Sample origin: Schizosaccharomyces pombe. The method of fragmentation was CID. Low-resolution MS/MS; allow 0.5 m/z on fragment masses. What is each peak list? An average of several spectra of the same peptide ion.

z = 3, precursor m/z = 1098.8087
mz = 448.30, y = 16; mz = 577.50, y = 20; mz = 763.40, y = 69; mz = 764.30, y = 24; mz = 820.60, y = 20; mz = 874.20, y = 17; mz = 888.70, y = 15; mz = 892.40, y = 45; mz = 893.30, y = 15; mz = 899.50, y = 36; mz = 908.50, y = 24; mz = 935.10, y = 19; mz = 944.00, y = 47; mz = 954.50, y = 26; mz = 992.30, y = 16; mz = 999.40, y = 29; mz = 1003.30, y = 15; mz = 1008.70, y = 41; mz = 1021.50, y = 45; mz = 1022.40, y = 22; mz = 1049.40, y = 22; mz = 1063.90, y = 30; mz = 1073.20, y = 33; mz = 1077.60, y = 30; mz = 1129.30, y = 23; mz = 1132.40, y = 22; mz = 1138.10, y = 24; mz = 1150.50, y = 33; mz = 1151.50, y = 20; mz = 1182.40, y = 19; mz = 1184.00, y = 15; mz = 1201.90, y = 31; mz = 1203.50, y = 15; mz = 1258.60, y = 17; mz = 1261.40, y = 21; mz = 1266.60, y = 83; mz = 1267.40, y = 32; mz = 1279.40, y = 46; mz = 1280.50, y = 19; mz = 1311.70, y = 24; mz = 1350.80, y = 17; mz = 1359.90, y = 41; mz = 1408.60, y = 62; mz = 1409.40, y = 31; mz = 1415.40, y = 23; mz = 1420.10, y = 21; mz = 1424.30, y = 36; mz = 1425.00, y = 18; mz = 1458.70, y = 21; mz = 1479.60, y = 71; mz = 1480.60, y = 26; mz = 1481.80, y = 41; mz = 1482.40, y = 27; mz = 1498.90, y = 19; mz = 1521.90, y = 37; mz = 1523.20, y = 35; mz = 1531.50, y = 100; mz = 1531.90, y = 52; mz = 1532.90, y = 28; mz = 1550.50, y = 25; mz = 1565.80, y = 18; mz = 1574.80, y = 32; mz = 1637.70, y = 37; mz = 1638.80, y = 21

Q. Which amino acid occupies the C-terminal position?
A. K, that is, lysine.

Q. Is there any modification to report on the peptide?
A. Yes. To report: oxidation on M13.

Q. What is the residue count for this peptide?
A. The peptide has 30 residues.

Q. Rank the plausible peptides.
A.
#1 YGHVPTIADDLEM[Oxidation]QASAAEEEEEGEEDVSK (prob. 0.99)

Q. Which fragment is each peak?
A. 448.30 y4, 763.40 y7, 892.40 y8, 1021.50 y9, 1150.50 y10, 1279.40 y11, 1408.60 y12, 1479.60 y13, 1637.70 y15, 992.30 y18 2+, 1420.10 y26 2+, 954.50 b9, 1458.70 b13, 908.50 b17 2+, 944.00 b18 2+, 1008.70 b19 2+, 1073.20 b20 2+, 1201.90 b22 2+, 1266.60 b23 2+, 1359.90 b25 2+, 1424.30 b26 2+, 1481.80 b27 2+, 1531.50 b28 2+, 1574.80 b29 2+, 1132.40 y10-H2O, 820.60 b15-H2O 2+, 899.50 b17-H2O 2+, 935.10 b18-H2O 2+, 1350.80 b25-H2O 2+, 1565.80 b29-H2O 2+, 1311.70 b12 or y24-H2O 2+, 764.30 y7 iso1, 893.30 y8 iso1, 1022.40 y9 iso1, 1151.50 y10 iso1, 1280.50 y11 iso1, 1409.40 y12 iso1, 1480.60 y13 iso1, 1638.80 y15 iso1